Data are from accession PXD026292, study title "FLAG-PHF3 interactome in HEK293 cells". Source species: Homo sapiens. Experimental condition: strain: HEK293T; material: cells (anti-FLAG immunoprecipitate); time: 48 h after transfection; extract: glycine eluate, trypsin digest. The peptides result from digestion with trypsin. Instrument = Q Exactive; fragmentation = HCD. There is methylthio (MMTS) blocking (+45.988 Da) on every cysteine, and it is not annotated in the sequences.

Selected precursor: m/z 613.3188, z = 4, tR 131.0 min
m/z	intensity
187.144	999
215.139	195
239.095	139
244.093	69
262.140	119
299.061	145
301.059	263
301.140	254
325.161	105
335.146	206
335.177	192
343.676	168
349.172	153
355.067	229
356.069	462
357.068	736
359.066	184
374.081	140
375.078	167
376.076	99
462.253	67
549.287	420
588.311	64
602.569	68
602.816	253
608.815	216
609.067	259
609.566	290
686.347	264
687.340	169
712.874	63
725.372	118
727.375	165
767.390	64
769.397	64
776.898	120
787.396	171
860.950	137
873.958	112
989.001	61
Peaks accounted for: 187.144 [a2+] | 549.287 [y5+] | 686.347 [y6+] | 609.067 [precursor-NH3++++] | 608.815 [precursor-H2O++++] | 215.139 [b2+] | 787.396 [y7+] | 343.676 [y6++] | 727.375 [b12++] | 349.172 [y3+] | 262.140 [y2+] | 873.958 [b15-H2O++] | 462.253 [y4+] | 767.390 [b13-NH3++]
Best hit: TLQDQTLVQIFKPLTHSLSDK with a calcium ion in place of two protons (+37.947 Da); the site is not settled
Probability correct: 40%
Competing matches: -